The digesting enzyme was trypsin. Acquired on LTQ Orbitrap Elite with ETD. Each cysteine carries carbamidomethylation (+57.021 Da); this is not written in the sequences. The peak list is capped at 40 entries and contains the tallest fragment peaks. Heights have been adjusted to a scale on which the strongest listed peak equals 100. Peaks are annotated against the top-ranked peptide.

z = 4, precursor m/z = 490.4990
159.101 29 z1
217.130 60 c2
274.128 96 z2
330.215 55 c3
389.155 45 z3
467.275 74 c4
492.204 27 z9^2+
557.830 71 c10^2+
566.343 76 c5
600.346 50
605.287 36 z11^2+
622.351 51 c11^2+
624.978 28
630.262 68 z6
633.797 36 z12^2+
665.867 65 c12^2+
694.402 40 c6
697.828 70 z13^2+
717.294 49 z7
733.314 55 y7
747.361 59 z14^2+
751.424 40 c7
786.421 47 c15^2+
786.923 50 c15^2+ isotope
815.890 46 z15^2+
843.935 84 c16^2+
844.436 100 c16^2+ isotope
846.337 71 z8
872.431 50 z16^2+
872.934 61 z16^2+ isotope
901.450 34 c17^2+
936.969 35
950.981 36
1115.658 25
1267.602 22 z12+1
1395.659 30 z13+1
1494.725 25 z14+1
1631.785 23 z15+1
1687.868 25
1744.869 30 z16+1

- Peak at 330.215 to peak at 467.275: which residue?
  That is a gap of 137.060, so it matches histidine (H) (residue mass 137.059).

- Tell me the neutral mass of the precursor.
  The calculation (m/z − 1.00728) × 4 returns 1957.967 Da.

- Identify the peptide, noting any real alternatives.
  AQLHVQGLLHESGPSDDR (firm)

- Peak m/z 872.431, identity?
  The ion z16^2+ accounts for m/z 872.431: the last 16 residues (LHVQGLLHESGPSDDR), charge 2+.

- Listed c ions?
  c2, c3, c4, c5, c6, c7, c10, c11, c12, c15, c16 and c17.